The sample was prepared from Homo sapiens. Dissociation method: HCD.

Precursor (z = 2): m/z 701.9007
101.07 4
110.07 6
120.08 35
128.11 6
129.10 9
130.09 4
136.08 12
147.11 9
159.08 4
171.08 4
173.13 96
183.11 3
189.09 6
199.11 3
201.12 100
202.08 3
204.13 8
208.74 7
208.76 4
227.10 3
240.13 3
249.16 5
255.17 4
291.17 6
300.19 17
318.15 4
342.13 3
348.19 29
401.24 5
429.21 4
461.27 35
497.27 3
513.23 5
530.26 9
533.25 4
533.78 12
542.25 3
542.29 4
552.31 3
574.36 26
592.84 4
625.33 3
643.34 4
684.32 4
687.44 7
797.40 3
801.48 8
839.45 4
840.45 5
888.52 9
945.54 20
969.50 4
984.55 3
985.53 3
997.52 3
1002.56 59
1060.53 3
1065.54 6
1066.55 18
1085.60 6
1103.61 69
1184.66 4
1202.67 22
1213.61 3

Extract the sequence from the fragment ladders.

A precursor at m/z 701.9007 with charge 2+ means a neutral mass of 1401.787 Da.

y ions read from the C-terminal end; the starting point is water plus a proton (19.018):
y1 147.11: +128.09 = K
y2 204.13: +57.02 = G
y3 291.17: +87.04 = S
y4 348.19: +57.02 = G
y5 461.27: +113.08 = L/I
y6 574.36: +113.09 = L/I
y7 687.44: +113.08 = L/I
y8 801.48: +114.04 = N
y9 888.52: +87.04 = S
y10 945.54: +57.02 = G
y11 1002.56: +57.02 = G
y12 1103.61: +101.05 = T
y13 1202.67: +99.06 = V
Difference between MH+ and the last y ion: 200.12 = a gap that fits L/I + S, or T + V (order open)

b ladder, starting at 1.007 for a proton, read from the N-terminus:
b2 201.12: +200.11 = a gap that fits L/I + S, or T + V (order open)
b3 300.19: +99.07 = V
b4 401.24: +101.05 = T

What the steps support is [200.11]VTGGSNLLLGSGK; they leave the rest open. Read L as L or I.

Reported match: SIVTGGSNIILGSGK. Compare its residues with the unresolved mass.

SI accounts for the 200.11 gap (calc. 200.116).
Its calculated mass is 1401.783 Da, and the precursor gives 1401.787.

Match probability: 99%
What each peak is:
129.10: y1-H2O
130.09: y1-NH3
147.11: y1
159.08: TG internal
173.13: a2
183.11: b2-H2O
201.12: b2
202.08: SN internal
204.13: y2
291.17: y3
300.19: b3
348.19: y4
401.24: b4
461.27: y5
497.27: b6-H2O
552.31: y12²⁺
574.36: y6
592.84: y13-H2O²⁺
687.44: y7
801.48: y8
888.52: y9
945.54: y10
984.55: y11-H2O
985.53: y11-NH3
1002.56: y11
1085.60: y12-H2O
1103.61: y12
1184.66: y13-H2O
1202.67: y13